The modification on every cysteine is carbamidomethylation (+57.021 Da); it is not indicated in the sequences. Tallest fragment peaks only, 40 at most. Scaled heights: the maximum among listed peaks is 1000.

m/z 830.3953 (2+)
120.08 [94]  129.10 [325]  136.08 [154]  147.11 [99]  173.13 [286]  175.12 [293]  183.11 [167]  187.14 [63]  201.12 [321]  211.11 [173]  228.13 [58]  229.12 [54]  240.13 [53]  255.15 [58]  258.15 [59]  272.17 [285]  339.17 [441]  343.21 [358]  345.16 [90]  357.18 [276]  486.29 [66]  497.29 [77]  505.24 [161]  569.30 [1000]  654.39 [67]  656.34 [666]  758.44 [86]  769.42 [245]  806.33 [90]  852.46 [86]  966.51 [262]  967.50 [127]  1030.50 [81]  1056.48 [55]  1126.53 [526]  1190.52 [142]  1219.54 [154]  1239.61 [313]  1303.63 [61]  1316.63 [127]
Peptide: EVQLCNM[Oxidation]LSPEAPR (confident)
Elemental formula: C68H114N20O24S2
Calculated monoisotopic mass: 1658.7756 Da
Observed mass: 1658.776 Da
Residues the ladder does not order: E1-V2, N6-M7, P10-E11
Ion assignments:
m/z 175.12: y1+
m/z 201.12: a2+
m/z 211.11: b2-H2O+
m/z 228.13: int. VQ
m/z 229.12: b2+
m/z 255.15: y2-NH3+
m/z 272.17: y2+
m/z 339.17: b3-H2O+
m/z 343.21: y3+
m/z 357.18: b3+
m/z 569.30: y5+
m/z 656.34: y6+
m/z 769.42: y7+
m/z 852.46: y8-CH4SO+
m/z 1030.50: y9+
m/z 1126.53: y10-CH4SO+
m/z 1190.52: y10+
m/z 1239.61: y11-CH4SO+

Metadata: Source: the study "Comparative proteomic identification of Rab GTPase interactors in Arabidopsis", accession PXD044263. Sample origin: Arabidopsis thaliana. Sample details: strain: Col-0; material: roots; treatment: naphthyl acetic acid; dose: 5 µM; time: 3 days after treatment (17 days growth); medium: 0.3x Murashige and Skoog, 1% sucrose, liquid; extract: anti-GFP co-immunoprecipitation of crosslinked microsomes. The peptides result from digestion with trypsin. Instrument for these spectra: Q Exactive.